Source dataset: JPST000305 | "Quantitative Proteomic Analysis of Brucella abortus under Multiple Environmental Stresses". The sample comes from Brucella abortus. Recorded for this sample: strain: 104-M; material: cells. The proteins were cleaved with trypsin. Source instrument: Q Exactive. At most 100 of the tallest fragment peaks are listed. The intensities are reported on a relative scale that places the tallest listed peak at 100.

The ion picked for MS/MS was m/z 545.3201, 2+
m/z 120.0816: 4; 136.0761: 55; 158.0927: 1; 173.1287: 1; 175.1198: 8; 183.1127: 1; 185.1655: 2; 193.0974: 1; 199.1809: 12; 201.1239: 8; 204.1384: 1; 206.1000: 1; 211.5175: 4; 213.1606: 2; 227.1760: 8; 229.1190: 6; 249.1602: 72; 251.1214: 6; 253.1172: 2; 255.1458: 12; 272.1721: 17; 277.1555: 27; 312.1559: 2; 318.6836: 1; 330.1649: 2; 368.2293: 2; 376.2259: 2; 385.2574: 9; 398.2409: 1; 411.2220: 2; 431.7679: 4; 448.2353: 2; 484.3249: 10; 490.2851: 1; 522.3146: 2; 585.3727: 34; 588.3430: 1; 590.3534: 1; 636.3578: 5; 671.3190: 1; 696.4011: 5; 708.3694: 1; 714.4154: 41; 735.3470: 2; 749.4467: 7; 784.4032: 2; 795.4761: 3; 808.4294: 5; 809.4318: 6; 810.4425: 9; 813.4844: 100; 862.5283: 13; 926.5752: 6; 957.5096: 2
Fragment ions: 175.1198 -> y1; 272.1721 -> y2; 385.2574 -> y3; 484.3249 -> y4; 585.3727 -> y5; 714.4154 -> y6; 813.4844 -> y7; 926.5752 -> y8; 277.1555 -> b2; 376.2259 -> b3; 158.0927 -> y1-NH3; 255.1458 -> y2-NH3; 368.2293 -> y3-NH3; 696.4011 -> y6-H2O; 795.4761 -> y7-H2O; 398.2409 -> y7-H2O++; 249.1602 -> a2; 173.1287 -> int(TV-CO); 183.1127 -> int(TV-H2O); 185.1655 -> int(IV-CO); 201.1239 -> int(TV); 213.1606 -> int(IV); 229.1190 -> int(VE); 312.1559 -> int(VET-H2O); 330.1649 -> int(VET); 136.0761 -> imm Y
Peptide call: YIVETVLPR [0.99]
Molecular formula: C51H84N12O14 | Calculated mass: 1088.6230 Da | Share of listed intensity explained: 80% | Bonds covered: 8 of 8 | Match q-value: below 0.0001 | Protein: O-succinylhomoserine sulfhydrylase (metZ, Q57F53) | Position in protein: 119-127 | Organism: Brucella abortus | Stretches of unproven order: none